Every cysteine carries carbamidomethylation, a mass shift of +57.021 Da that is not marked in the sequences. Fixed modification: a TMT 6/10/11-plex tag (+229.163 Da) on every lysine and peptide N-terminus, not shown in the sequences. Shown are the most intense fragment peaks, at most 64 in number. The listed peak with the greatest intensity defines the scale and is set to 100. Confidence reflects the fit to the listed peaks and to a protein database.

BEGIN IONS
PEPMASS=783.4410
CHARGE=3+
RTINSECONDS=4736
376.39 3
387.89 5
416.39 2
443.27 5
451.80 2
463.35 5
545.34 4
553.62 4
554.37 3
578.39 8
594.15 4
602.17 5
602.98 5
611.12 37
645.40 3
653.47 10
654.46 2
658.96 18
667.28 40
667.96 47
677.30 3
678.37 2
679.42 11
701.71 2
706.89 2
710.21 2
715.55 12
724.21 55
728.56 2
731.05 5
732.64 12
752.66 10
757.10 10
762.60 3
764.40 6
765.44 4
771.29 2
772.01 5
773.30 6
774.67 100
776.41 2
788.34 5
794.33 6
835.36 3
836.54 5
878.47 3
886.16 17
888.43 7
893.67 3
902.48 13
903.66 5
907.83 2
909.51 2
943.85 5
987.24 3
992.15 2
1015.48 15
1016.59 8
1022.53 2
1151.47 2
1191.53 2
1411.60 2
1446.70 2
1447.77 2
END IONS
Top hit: HNLGINNNNILQPVDSK
Estimated probability: 0.99
PTMs: only the fixed ones
Mass error: -0.1 ppm
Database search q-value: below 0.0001
Protein match: Macoilin (Maco1, Q7TQE6)
Position in protein: 266-282
Organism: Mus musculus
Precursor neutral mass: 2347.301 Da
Residues the ladder does not order: H1-L3, G4-I5, D15-S16
Matched peaks: 376.39 = y1; 387.89 = y5 2+; 451.80 = y6 2+; 578.39 = y3; 594.15 = b3; 611.12 = b9 2+; 667.28 = b10 2+; 677.30 = y4; 724.21 = b11 2+; 764.40 = b5; 774.67 = y5; 836.54 = b13 2+; 878.47 = b6; 886.16 = b14 2+; 902.48 = y6; 903.66 = y6 13C; 987.24 = b16 2+; 1015.48 = y7; 1016.59 = y7 13C; 1446.70 = b11

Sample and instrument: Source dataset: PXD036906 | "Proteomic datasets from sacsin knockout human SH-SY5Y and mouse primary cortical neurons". The sample comes from Mus musculus. Digestion was done with trypsin. Spectra were acquired by CID fragmentation. Fragments were measured at unit resolution, so match them within 0.5 m/z.